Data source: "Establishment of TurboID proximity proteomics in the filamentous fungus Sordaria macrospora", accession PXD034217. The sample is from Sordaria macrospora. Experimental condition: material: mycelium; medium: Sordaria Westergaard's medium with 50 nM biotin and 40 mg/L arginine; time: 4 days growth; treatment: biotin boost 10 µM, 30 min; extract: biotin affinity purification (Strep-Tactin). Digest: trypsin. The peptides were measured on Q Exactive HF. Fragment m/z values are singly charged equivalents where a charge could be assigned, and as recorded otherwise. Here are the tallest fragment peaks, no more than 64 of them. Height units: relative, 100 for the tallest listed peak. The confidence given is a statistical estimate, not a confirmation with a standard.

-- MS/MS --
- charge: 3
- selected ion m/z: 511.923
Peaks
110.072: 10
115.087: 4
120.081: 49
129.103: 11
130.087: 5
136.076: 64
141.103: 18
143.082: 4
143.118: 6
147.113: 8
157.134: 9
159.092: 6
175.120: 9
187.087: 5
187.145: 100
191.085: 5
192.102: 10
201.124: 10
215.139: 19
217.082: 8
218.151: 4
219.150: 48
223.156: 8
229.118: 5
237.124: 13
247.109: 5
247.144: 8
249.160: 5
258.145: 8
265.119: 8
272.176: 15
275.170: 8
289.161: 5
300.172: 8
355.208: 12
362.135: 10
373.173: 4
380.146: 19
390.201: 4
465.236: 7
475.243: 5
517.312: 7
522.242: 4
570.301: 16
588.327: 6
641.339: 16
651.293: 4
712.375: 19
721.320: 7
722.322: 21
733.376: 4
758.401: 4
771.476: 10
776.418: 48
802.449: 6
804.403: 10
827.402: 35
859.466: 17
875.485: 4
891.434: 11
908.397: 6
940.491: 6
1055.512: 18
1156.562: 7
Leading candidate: TLYTDIDAASQHAK
P(correct): 0.99
Calculated mass: 1532.7471 Da; Share of listed intensity explained: 51%; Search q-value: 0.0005; Source protein: Uncharacterized protein (SMACR_01282, A0A8S8ZXI4); Protein positions: 81-94; Organism: Sordaria macrospora; Order not fixed by the main ion series: T1-L2, S10-Q11
Peak labels:
110.072 imm(H)
115.087 int. AA-CO
129.103 y1-H2O
130.087 y1-NH3
136.076 imm(Y)
143.082 int. AA
147.113 y1
187.145 a2
201.124 y2-NH3
215.139 b2
217.082 int. TD
218.151 y2
229.118 int. DI
237.124 int. YT-CO
247.109 int. YT-H2O
265.119 int. YT
355.208 y3
362.135 int. YTD-H2O
380.146 int. YTD
570.301 y5
641.339 y6
712.375 y7
827.402 y8
940.491 y9
1055.512 y10
1156.562 y11